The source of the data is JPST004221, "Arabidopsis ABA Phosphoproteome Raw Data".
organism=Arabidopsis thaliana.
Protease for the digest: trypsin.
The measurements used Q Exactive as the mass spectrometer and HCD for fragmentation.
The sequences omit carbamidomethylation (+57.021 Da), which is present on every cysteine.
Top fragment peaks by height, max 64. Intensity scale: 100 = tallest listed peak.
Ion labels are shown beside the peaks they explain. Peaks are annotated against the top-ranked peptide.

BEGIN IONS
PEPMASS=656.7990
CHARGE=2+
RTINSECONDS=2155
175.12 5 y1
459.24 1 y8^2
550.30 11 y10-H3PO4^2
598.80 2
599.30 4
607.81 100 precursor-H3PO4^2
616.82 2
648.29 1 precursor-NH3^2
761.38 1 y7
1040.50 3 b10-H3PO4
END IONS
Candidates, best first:
* DLS[Phospho]RGEATLDR (90%)
Mods: phosphorylation on S3
Theoretical neutral mass: 1311.5820 Da
Error: +1.1 ppm
Backbone bonds with an ion: 3 of 10
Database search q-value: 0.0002
Residues the ladder does not order: D1-S3, G5-D10